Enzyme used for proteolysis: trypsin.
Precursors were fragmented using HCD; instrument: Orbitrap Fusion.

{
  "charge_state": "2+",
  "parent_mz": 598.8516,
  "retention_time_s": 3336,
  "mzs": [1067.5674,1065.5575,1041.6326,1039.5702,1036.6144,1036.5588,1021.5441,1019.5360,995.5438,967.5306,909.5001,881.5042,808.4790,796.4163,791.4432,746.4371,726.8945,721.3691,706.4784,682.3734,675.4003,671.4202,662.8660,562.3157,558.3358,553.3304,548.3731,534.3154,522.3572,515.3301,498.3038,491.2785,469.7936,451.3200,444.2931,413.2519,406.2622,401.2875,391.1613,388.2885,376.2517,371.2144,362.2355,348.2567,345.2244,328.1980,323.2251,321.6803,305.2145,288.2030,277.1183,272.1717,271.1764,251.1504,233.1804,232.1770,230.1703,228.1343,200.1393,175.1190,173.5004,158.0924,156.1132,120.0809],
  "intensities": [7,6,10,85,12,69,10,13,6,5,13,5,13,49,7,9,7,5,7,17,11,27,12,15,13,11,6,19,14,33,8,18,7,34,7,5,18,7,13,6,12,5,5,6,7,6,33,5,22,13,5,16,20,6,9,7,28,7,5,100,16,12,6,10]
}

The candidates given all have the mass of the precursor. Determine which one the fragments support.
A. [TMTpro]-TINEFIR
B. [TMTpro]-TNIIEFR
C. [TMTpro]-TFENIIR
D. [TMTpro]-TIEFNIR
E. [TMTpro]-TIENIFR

[TMTpro]-TFENIIR, candidate C. The b and y ion matches total 5 for A, 3 for B, 10 for C, 5 for D and 3 for E.

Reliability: almost certain, 99%
Explained peaks: 175.1190: y1 +R; 288.2030: y2 +I; 401.2875: y3 +I; 515.3301: y4 +N; 791.4432: y6 +FE; 406.2622: b1 +[TMTpro]-T; 553.3304: b2 +F; 682.3734: b3 +E; 796.4163: b4 +N; 909.5001: b5 +I; 158.0924: y1-17; 271.1764: y2-17; 498.3038: y4-17; 881.5042: a5; 391.1613: int. FEN; 120.0809: immonium F; 305.2145: whole tag